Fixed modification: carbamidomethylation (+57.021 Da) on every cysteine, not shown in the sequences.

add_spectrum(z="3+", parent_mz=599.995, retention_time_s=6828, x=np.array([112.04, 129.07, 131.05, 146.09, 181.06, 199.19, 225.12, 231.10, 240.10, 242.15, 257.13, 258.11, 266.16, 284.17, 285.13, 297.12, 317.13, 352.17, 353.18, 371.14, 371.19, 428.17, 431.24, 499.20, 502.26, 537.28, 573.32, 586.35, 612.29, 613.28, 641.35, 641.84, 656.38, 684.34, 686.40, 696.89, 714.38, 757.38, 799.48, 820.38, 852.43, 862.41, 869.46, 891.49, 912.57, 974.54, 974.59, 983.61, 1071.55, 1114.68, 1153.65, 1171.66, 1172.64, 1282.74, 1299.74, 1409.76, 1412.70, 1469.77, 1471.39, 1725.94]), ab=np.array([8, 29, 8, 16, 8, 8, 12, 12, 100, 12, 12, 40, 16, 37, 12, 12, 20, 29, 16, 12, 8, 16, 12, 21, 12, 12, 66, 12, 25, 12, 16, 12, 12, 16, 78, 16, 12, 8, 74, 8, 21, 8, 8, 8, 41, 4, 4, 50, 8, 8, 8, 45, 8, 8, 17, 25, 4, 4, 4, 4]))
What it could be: {"(ac)-SQIQQGMALLIAAFHK": "near certain, 99%"}
Elemental formula: C81H132N22O22S; Matched intensity: 57%; Bonds covered: 12 of 15; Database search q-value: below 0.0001
Matched peaks: 284.17 (y2), 431.24 (y3), 573.32 (y5), 686.40 (y6), 799.48 (y7), 912.57 (y8), 983.61 (y9), 1171.66 (y11), 586.35 (y11++), 1299.74 (y12), 714.38 (y13++), 258.11 (b2), 371.19 (b3), 684.34 (b6), 240.10 (b2-H2O), 353.18 (b3-H2O), 242.15 (QI internal), 317.13 (QGM internal)

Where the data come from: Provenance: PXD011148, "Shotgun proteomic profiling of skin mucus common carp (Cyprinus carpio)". Species: Cyprinus carpio. Digestion was done with trypsin. These spectra were measured on TripleTOF 5600.